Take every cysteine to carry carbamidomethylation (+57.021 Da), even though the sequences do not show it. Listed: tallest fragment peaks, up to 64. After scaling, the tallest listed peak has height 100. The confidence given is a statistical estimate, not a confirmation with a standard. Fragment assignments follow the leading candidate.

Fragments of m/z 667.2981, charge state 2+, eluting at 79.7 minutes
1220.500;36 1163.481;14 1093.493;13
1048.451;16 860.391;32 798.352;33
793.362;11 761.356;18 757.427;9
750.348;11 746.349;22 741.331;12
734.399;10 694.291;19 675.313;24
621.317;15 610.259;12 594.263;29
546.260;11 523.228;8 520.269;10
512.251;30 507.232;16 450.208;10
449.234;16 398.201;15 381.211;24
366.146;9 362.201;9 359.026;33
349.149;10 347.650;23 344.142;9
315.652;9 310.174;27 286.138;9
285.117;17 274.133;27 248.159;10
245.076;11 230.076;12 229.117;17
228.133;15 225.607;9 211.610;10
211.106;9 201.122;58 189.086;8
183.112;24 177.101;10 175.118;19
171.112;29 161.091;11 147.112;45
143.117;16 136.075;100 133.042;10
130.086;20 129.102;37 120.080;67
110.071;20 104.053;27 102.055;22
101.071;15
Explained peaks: 147.112 -> y(1), 310.174 -> y(2), 381.211 -> y(3), 512.251 -> y(4), 675.313 -> y(5), 746.349 -> y(6), 860.391 -> y(7), 1048.451 -> y(9), 1163.481 -> y(10), 1220.500 -> y(11), 171.112 -> b(2), 286.138 -> b(3), 129.102 -> y(1)-H2O, 130.086 -> y(1)-NH3, 143.117 -> a(2), 230.076 -> internal-GDG, 349.149 -> internal-NAY, 366.146 -> internal-AYM, 104.053 -> immonium M, 136.075 -> immonium Y
ID: IGDGMNAYMAYK
ID confidence: 99%
PTMs: none
Monoisotopic mass: 1332.5842 Da
Mass error: -1.9 ppm
Matched intensity: 42%
Bond coverage: 10 of 11
From protein: Sorting nexin-1 (SNX1, A0A671VPE9)
Protein positions: 444-455
Organism: Sparus aurata
Neutral mass: 1332.582 Da

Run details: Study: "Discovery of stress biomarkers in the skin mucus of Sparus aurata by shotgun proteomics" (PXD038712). The biological material was derived from Sparus aurata. Sample details: material: skin mucus; treatment: hypoxia. Digestion protease: trypsin. Analysis was carried out on Q Exactive.